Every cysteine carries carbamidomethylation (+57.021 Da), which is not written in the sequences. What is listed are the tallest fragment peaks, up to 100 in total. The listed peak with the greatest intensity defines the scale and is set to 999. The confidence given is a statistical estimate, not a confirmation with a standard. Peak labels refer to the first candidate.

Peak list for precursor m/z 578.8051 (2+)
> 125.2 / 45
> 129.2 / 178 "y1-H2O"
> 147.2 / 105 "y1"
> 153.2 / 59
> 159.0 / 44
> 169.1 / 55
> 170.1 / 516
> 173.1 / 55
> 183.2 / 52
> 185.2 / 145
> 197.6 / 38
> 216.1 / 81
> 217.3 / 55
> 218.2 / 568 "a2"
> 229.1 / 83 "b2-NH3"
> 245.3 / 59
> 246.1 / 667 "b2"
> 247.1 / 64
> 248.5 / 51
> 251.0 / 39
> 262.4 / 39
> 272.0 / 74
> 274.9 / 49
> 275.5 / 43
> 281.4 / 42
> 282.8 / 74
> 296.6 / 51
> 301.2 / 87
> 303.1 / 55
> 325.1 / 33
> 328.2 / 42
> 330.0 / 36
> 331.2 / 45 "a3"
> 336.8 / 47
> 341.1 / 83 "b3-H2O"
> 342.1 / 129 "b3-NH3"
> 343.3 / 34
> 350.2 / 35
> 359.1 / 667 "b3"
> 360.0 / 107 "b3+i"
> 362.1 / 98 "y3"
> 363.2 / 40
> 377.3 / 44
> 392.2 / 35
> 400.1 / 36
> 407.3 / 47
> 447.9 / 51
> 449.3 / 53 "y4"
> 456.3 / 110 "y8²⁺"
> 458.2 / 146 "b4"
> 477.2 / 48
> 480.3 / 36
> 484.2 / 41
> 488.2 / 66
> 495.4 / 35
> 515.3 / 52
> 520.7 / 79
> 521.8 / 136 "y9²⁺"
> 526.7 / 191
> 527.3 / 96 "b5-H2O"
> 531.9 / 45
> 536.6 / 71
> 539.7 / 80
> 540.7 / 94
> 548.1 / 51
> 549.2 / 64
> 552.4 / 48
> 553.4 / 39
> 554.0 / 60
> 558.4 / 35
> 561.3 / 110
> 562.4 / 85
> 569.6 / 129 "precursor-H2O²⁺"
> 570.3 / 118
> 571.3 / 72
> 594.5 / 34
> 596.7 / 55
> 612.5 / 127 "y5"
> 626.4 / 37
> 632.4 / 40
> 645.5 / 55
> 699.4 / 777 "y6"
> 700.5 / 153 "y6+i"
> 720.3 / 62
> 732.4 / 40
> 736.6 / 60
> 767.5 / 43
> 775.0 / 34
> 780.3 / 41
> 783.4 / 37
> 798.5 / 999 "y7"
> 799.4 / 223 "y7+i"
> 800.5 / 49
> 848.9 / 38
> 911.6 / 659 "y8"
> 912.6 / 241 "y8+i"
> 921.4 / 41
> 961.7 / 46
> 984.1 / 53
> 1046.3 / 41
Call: NMLVSYSSKK (confidence 99%)
Mods: none | Formula: C50H85N13O16S | Bond coverage: 8 of 9 | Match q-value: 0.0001 | Protein's organism: Methylorubrum extorquens | Measured neutral mass: 1155.596 Da | Order taken from the database: S8-K9

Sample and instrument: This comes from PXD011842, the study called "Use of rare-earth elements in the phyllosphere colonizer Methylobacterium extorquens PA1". Sample source (organism): Methylorubrum extorquens PA1. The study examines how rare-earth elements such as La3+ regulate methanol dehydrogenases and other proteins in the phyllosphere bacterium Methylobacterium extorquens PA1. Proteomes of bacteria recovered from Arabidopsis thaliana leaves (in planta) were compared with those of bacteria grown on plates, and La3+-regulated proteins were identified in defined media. Conditions of this sample: strain: PA1; material: bacterial cells; setting: in planta (Arabidopsis thaliana phyllosphere). The digest was prepared with trypsin. These are HCD spectra acquired on Orbitrap Fusion. Fragment masses are of low resolution, good to about 0.5 m/z.